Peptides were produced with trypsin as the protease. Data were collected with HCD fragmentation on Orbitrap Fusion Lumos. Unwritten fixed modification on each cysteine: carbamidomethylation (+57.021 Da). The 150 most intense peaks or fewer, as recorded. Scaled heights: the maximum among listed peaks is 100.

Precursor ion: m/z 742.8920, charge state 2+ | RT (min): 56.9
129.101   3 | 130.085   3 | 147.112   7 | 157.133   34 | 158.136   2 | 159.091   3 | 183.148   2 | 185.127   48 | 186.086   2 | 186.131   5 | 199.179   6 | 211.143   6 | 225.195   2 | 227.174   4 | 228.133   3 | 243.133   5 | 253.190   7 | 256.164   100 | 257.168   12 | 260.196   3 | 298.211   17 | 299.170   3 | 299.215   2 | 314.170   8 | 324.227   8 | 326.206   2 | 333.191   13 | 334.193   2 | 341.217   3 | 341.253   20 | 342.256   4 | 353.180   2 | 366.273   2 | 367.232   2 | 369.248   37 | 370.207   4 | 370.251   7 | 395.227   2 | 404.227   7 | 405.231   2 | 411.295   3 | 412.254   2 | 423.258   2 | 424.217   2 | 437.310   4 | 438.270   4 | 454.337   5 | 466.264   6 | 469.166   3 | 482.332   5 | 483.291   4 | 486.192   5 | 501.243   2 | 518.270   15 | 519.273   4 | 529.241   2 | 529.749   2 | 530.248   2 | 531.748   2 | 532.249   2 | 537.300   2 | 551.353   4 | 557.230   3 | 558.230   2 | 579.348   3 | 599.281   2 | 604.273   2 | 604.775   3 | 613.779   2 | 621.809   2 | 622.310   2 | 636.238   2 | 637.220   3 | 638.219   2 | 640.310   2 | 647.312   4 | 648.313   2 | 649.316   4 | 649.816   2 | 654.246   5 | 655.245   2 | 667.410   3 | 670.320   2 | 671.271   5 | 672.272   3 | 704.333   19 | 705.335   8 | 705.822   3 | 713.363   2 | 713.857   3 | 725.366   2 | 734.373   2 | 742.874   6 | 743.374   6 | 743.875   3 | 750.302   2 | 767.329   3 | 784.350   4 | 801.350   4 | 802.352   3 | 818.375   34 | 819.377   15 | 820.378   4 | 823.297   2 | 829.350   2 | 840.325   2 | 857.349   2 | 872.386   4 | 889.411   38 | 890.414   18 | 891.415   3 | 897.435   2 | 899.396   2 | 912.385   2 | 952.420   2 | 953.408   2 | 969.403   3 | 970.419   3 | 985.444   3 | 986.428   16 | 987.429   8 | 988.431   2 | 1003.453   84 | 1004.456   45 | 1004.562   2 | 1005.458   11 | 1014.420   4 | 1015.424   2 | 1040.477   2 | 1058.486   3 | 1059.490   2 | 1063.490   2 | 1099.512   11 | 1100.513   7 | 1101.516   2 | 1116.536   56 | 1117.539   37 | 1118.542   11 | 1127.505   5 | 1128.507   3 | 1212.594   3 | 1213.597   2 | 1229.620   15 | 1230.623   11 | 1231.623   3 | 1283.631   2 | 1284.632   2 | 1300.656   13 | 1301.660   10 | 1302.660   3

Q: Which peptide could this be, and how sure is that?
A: ALALLNANGENAWK
ID confidence: 99%
Also possible: none found

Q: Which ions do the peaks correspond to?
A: y1 at 147.112 | y2 at 333.191 | y3 at 404.227 | y4 at 518.270 | y5 at 647.312 | y6 at 704.333 | y7 at 818.375 | y8 at 889.411 | y9 at 1003.453 | y10 at 1116.536 | y11 at 1229.620 | y12 at 1300.656 | b2 at 185.127 | b3 at 256.164 | b4 at 369.248 | b5 at 482.332 | b7 at 667.410 | y1-H2O at 129.101 | y1-NH3 at 130.085 | y4-NH3 at 501.243 | y7-NH3 at 801.350 | y8-NH3 at 872.386 | y9-H2O at 985.444 | y9-NH3 at 986.428 | y10-NH3 at 1099.512 | y11-NH3 at 1212.594 | y12-NH3 at 1283.631 | b6-NH3 at 579.348 | a2 at 157.133 | a4 at 341.253 | a5 at 454.337 | precursor-NH3^2 at 734.373 | NA internal at 186.086 | LL-CO internal at 199.179 | LL internal at 227.174 | LN internal at 228.133 | LAL internal at 298.211 | LNA internal at 299.170 | LLN internal at 341.217 | LALL internal at 411.295 | ALLN internal at 412.254 | immonium W at 159.091 | a2 13C at 158.136 | b2 13C at 186.131 | b3 13C at 257.168 | LAL internal 13C at 299.215 | y2 13C at 334.193 | a4 13C at 342.256 | b4 13C at 370.251 | y3 13C at 405.231 | y4 13C at 519.273 | y5 13C at 648.313 | y6 13C at 705.335 | y7-NH3 13C at 802.352 | y7 13C at 819.377 | y7 13C2 at 820.378 | y8 13C at 890.414 | y8 13C2 at 891.415 | y9-NH3 13C at 987.429 | y9-NH3 13C2 at 988.431 | y9 13C at 1004.456 | y9 13C2 at 1005.458 | y10-NH3 13C at 1100.513 | y10-NH3 13C2 at 1101.516 | y10 13C at 1117.539 | y10 13C2 at 1118.542 | y11-NH3 13C at 1213.597 | y11 13C at 1230.623 | y11 13C2 at 1231.623 | y12-NH3 13C at 1284.632 | y12 13C at 1301.660 | y12 13C2 at 1302.660

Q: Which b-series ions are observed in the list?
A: b2, b3, b4, b5 and b7.

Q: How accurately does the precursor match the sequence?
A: From the calculated m/z, 742.8964, an error of -6.0 ppm follows.

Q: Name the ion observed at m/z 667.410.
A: The signal at m/z 667.410 corresponds to b7, namely the first 7 residues (ALALLNA), charge 1+.

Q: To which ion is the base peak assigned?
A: m/z 256.164 represents b3, namely the first 3 residues (ALA), charge 1+.